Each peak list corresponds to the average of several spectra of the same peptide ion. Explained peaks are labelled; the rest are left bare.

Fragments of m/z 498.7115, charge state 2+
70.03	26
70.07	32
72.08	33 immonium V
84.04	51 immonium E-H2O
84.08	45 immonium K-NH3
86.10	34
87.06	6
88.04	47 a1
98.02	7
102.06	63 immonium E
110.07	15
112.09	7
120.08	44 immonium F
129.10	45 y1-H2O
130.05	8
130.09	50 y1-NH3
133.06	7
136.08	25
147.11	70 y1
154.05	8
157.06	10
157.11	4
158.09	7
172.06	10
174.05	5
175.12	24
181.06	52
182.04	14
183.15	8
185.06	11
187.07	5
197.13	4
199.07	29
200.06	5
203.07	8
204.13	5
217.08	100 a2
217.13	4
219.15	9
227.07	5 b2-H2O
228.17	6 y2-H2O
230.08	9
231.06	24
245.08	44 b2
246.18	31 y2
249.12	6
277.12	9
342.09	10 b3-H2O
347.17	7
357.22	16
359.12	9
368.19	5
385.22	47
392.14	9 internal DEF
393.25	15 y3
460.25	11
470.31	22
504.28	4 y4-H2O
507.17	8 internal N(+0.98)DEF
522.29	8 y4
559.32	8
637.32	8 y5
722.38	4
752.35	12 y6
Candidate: DEN(+0.98)DEFVK
Probability correct: 0.99
PTMs: deamidation on N3 | Molecular formula: C42H61N9O19 | Calculated monoisotopic mass: 995.4084 Da | Explained intensity: 56% | Cleavages seen: 6 of 7 | Taxon: Escherichia coli

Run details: The sample was obtained from Escherichia coli. Peptide fragmentation: HCD.